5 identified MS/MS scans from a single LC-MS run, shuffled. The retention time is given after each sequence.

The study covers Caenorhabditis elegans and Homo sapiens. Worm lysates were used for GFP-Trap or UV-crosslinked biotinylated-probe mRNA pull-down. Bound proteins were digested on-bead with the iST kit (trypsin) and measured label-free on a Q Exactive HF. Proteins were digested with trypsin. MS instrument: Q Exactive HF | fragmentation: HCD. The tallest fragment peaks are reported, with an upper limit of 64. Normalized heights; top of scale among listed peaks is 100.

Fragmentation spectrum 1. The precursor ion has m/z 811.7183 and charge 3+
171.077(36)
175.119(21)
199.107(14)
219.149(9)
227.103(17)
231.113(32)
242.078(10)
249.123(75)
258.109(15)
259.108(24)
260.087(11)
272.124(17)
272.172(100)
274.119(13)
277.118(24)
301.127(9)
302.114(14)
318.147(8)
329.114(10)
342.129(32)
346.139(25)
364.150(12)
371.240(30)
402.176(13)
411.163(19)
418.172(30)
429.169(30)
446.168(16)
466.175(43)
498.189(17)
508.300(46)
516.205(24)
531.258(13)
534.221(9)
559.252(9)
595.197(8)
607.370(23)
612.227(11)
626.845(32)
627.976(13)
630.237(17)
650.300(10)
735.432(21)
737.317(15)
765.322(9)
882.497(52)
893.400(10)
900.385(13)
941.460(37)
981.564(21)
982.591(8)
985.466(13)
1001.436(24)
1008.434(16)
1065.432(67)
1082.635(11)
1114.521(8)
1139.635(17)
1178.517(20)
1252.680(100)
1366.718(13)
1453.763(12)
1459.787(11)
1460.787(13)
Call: EFSTSPEDSSNP[+15.9949]GTVFQVHVPR (good, 90%)
Marked peaks: [(175.119, "y1"), (272.172, "y2"), (371.240, "y3"), (508.300, "y4"), (607.370, "y5"), (735.432, "y6"), (882.497, "y7"), (981.564, "y8"), (1139.635, "y10"), (1252.680, "y11"), (626.845, "y11++"), (1366.718, "y12"), (1453.763, "y13"), (941.460, "y17++"), (277.118, "b2"), (364.150, "b3"), (259.108, "b2-H2O"), (346.139, "b3-H2O"), (534.221, "b5-H2O"), (249.123, "a2"), (171.077, "int P[+15.9949]G"), (199.107, "int PE-CO"), (227.103, "int PE"), (272.124, "int P[+15.9949]GT"), (342.129, "int PED"), (630.237, "int PEDSSN")]
RT (min): 109.0

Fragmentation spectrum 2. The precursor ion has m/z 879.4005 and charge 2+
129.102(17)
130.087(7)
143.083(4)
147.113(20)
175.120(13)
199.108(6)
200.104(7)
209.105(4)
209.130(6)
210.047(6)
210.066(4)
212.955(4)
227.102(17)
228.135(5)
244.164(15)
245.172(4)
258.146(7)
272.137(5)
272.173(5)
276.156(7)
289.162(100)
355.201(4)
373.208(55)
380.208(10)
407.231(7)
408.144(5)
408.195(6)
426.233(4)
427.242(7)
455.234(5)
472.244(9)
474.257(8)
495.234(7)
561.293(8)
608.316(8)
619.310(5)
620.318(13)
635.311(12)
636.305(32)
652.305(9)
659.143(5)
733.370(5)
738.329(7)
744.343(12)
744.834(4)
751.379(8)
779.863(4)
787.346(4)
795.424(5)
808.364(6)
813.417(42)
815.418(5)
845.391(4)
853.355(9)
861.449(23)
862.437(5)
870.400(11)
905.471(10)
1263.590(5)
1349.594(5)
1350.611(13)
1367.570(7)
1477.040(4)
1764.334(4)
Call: AAGAHSNEN[+0.9840]GSSISTPEK (firm, 98%)
Marked peaks: [(147.113, "y1"), (276.156, "y2"), (373.208, "y3"), (474.257, "y4"), (561.293, "y5"), (905.471, "y9"), (1263.590, "y12"), (1350.611, "y13"), (744.343, "y14++"), (779.863, "y15++"), (808.364, "y16++"), (143.083, "b2"), (200.104, "b3"), (408.195, "b5"), (495.234, "b6"), (738.329, "b8"), (853.355, "b9"), (129.102, "y1-H2O"), (130.087, "y1-NH3"), (258.146, "y2-H2O"), (355.201, "y3-H2O"), (1367.570, "b15-H2O"), (380.208, "a5"), (870.400, "p-H2O++")]
RT (min): 24.0

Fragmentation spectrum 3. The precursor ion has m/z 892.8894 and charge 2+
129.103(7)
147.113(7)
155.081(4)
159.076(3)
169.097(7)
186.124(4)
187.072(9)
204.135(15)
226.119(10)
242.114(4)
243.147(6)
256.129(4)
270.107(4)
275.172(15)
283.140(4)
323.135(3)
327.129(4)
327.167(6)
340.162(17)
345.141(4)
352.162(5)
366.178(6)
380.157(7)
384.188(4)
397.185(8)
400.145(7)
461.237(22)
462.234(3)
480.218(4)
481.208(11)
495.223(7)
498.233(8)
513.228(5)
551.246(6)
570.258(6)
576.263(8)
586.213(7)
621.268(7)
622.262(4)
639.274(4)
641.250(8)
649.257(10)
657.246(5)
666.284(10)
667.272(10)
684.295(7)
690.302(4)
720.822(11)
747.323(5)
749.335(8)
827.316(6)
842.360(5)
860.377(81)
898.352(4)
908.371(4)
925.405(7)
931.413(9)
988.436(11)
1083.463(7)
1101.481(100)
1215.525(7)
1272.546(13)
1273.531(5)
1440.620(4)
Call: GETGPAGNP[+15.9949]GAP[+15.9949]GNDGEAGK (good, 90%)
Marked peaks: [(147.113, "y1"), (204.135, "y2"), (275.172, "y3"), (461.237, "y5"), (576.263, "y6"), (690.302, "y7"), (747.323, "y8"), (860.377, "y9"), (931.413, "y10"), (988.436, "y11"), (1101.481, "y12"), (551.246, "y12++"), (1215.525, "y13"), (1272.546, "y14"), (720.822, "y16++"), (749.335, "y17++"), (187.072, "b2"), (345.141, "b4"), (513.228, "b6"), (570.258, "b7"), (684.295, "b8"), (925.405, "b11"), (129.103, "y1-H2O"), (186.124, "y2-H2O"), (842.360, "y9-H2O"), (1083.463, "y12-H2O"), (270.107, "b3-H2O"), (327.129, "b4-H2O"), (495.223, "b6-H2O"), (666.284, "b8-H2O"), (667.272, "b8-NH3"), (908.371, "b11-NH3"), (159.076, "a2"), (155.081, "int GP"), (169.097, "int PA"), (226.119, "int GPA"), (242.114, "int P[+15.9949]GA"), (256.129, "int TGP"), (283.140, "int GPAG"), (327.167, "int TGPA"), (340.162, "int PAGN"), (400.145, "int P[+15.9949]GND"), (586.213, "int P[+15.9949]GNDGE")]
RT (min): 18.9

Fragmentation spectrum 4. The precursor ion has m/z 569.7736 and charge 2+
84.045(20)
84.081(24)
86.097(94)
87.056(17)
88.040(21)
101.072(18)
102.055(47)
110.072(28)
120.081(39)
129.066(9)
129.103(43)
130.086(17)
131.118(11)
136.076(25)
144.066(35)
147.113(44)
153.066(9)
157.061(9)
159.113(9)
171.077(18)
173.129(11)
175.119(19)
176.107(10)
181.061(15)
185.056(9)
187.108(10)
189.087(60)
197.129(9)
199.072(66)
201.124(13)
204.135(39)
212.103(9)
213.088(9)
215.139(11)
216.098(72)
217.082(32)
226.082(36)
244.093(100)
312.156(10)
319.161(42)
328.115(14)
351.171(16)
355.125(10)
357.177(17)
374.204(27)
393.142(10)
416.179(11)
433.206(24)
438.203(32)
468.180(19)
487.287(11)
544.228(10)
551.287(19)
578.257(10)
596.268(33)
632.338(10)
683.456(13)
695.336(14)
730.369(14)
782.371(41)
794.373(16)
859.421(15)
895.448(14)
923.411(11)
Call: NEISVYNN[+0.9840]GK (firm, 99%)
Marked peaks: [(147.113, "y1"), (204.135, "y2"), (319.161, "y3"), (433.206, "y4"), (596.268, "y5"), (695.336, "y6"), (782.371, "y7"), (895.448, "y8"), (244.093, "b2"), (357.177, "b3"), (129.103, "y1-H2O"), (130.086, "y1-NH3"), (187.108, "y2-NH3"), (416.179, "y4-NH3"), (226.082, "b2-H2O"), (87.056, "a1"), (216.098, "a2"), (173.129, "int IS-CO"), (201.124, "int IS"), (393.142, "int YNN[+0.9840]"), (84.045, "E-H2O immonium"), (84.081, "K-NH3 immonium"), (86.097, "L/I immonium"), (102.055, "E immonium"), (136.076, "Y immonium")]
RT (min): 42.8

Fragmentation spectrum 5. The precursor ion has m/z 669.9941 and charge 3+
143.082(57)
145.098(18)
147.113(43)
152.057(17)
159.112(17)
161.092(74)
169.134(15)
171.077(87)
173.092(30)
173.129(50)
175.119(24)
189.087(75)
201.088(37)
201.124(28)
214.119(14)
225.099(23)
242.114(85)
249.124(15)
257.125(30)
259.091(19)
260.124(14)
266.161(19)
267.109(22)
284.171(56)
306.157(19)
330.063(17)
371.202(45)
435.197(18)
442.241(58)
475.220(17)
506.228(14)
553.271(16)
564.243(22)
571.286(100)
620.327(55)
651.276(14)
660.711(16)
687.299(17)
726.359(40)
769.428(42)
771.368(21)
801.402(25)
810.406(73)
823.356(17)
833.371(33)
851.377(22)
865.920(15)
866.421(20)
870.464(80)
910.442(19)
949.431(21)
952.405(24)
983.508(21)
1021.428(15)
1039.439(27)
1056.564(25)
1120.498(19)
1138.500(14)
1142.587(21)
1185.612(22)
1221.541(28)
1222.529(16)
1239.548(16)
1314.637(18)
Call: STAEPAHEESVTVVEASHK (firm, 99%)
Marked peaks: [(147.113, "y1"), (284.171, "y2"), (371.202, "y3"), (442.241, "y4"), (571.286, "y5"), (769.428, "y7"), (870.464, "y8"), (1056.564, "y10"), (1185.612, "y11"), (1314.637, "y12"), (726.359, "y13++"), (810.406, "y15++"), (910.442, "y17++"), (189.087, "b2"), (260.124, "b3"), (823.356, "b8"), (952.405, "b9"), (1039.439, "b10"), (1138.500, "b11"), (1239.548, "b12"), (266.161, "y2-H2O"), (553.271, "y5-H2O"), (801.402, "y15-H2O++"), (865.920, "y16-H2O++"), (866.421, "y16-NH3++"), (171.077, "b2-H2O"), (242.114, "b3-H2O"), (1021.428, "b10-H2O"), (1120.498, "b11-H2O"), (1221.541, "b12-H2O"), (161.092, "a2"), (145.098, "int TA-CO"), (173.092, "int TA"), (173.129, "int VT-CO"), (201.088, "int AE"), (201.124, "int VT"), (225.099, "int SH"), (259.091, "int EE"), (267.109, "int HE"), (306.157, "int PAH"), (435.197, "int EPAH"), (564.243, "int PAHEE"), (651.276, "int PAHEES")]
RT (min): 42.6